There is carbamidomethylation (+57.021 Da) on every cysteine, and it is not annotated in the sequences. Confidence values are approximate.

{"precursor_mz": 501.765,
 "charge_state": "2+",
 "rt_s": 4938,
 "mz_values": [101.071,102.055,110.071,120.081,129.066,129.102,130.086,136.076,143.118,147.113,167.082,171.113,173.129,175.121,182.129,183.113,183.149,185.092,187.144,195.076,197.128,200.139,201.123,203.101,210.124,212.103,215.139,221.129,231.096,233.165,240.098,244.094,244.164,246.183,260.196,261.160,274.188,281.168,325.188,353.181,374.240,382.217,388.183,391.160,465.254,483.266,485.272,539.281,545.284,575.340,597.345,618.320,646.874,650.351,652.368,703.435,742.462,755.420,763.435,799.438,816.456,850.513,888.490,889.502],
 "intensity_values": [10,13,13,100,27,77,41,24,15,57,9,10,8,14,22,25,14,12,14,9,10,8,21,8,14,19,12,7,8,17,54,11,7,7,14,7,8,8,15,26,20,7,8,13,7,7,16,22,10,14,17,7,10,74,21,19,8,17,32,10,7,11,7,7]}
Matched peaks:
101.071: imm(Q)
102.055: imm(E)
120.081: imm(F)
129.102: y1-H2O+
130.086: y1-NH3+
147.113: y1+
212.103: a2+
233.165: int. LF-CO
240.098: b2+
244.094: int. EN
260.196: y2+
261.160: int. LF
325.188: a3+
353.181: b3+
374.240: y3+
382.217: y6++
391.160: int. FEN
485.272: y4-H2O+
650.351: y5+
763.435: y6+
Peptide: (-17.03)-QQLFENIK
Match confidence: near certain
Elemental formula: C46H71N11O14
Calculated mass: 1001.5182 Da
Share of listed intensity explained: 54%
Bond coverage: 5 of 7
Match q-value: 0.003
Residues whose order the peaks leave open: Q1-Q2, F4-E5

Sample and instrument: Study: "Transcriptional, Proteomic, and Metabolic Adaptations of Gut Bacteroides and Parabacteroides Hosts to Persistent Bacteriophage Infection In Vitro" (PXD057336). Cleavage enzyme: trypsin. Fragmentation: HCD; instrument: Orbitrap Exploris 480.